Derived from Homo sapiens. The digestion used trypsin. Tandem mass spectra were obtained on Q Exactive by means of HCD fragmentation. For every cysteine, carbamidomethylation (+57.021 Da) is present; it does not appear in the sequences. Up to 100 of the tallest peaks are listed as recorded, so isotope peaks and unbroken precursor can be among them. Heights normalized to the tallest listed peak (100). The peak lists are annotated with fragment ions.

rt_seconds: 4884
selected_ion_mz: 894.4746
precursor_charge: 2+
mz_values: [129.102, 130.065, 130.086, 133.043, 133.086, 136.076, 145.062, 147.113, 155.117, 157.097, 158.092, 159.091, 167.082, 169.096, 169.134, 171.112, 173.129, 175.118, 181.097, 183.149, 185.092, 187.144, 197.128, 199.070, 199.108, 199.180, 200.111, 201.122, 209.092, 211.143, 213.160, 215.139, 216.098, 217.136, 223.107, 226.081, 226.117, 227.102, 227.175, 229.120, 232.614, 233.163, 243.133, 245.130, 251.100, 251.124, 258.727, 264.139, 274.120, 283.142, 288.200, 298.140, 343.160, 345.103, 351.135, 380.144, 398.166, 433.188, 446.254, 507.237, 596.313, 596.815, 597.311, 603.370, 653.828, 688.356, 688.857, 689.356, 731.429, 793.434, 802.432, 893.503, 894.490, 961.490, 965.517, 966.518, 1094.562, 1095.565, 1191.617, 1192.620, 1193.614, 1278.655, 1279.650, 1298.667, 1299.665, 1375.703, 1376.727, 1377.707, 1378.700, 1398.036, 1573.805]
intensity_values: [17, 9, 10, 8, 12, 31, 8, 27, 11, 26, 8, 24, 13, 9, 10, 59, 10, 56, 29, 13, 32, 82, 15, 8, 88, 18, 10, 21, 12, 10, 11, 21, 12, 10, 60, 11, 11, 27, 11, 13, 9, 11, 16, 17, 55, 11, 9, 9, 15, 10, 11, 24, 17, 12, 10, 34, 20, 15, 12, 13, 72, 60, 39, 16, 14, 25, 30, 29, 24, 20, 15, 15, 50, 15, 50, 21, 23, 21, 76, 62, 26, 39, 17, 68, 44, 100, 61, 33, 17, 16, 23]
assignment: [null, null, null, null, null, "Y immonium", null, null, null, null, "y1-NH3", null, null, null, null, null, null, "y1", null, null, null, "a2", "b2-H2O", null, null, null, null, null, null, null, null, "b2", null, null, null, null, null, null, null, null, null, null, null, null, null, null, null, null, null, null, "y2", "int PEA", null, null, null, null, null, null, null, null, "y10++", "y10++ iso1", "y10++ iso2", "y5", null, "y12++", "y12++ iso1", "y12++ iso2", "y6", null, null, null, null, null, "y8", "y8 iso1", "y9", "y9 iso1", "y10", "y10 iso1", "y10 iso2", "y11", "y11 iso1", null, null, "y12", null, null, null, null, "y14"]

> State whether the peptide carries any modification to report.
Modifications to report: none.

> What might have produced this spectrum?
  TLPTPSPEAYQAMLLR, 0.99

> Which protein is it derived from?
Glutathione S-transferase theta-2B (GSTT2B, P0CG30), residues 224 to 239; it is shared, with other genes numbering 1.

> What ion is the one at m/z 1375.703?
The annotation at m/z 1375.703 is y12, which stands for the last 12 residues (PSPEAYQAMLLR), charge 1+.

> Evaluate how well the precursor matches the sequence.
The calculated m/z equals 894.4717; accordingly, the error equals +3.3 ppm.